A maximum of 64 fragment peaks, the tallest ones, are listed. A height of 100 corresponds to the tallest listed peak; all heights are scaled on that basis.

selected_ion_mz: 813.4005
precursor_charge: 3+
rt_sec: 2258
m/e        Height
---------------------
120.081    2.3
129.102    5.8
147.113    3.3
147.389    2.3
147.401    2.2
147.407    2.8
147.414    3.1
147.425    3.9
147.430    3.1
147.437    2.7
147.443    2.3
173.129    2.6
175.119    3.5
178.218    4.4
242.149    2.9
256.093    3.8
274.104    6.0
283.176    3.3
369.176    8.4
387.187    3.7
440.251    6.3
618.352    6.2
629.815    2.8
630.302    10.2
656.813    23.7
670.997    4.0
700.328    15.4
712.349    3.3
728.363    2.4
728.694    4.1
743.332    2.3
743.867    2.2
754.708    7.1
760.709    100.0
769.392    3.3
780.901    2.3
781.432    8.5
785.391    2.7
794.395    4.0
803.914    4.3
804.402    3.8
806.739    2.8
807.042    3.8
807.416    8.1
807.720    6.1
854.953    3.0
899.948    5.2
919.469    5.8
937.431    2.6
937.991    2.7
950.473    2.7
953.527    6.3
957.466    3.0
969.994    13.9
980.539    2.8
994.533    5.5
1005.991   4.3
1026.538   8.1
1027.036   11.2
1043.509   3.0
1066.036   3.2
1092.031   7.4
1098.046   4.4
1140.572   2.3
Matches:
1. GTPPWTPLSNVHELDTSSEKDK, 90%
Modified residues: none
Chemical formula: C106H164N28O38
Calculated mass: 2437.1761 Da
Matched intensity: 41%
Neutral mass: 2437.180 Da
Explained peaks:
mz,ion
129.102,y1-H2O
147.113,y1
700.328,b13-NH3++
728.363,y19+++
728.694,y19+++ isotope
760.709,y20+++
794.395,y7
807.720,precursor-NH3+++
899.948,y16++
919.469,b9-H2O
950.473,y17++
1043.509,y18++
1092.031,y19++
1140.572,y20++

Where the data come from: Sample details: run type: standard. Peptides were fragmented with HCD. Source: synthetic peptides.